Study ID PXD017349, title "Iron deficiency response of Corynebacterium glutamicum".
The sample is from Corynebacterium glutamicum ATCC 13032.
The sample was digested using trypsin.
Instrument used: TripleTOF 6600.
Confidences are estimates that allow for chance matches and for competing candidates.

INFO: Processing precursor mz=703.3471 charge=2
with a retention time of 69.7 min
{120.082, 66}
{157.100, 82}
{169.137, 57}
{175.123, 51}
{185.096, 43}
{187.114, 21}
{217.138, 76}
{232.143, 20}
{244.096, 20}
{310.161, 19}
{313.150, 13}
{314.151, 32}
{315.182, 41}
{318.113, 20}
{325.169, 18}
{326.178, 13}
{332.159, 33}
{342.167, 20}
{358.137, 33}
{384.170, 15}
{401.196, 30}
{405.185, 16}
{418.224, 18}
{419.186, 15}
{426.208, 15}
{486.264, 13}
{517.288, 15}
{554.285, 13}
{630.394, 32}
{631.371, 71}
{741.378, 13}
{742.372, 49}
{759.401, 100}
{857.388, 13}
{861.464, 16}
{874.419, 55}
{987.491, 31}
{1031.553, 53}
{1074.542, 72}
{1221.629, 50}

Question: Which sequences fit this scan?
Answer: SPFSIDQNVWGR (confidence 0.99)

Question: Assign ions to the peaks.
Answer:
120.082  Imm-F
157.100  a2
232.143  y2
314.151  b3-H2O
332.159  b3
358.137  DQN internal
401.196  y3-NH3
418.224  y3
419.186  b4
517.288  y4
742.372  y6-NH3
759.401  y6
857.388  y7-NH3
874.419  y7
987.491  y8
1074.542  y9

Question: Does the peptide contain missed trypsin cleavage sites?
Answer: No missed sites.

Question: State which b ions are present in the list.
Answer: b3 and b4.

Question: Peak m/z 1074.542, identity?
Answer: At m/z 1074.542: y9, corresponding to the last 9 residues (SIDQNVWGR), charge 1+.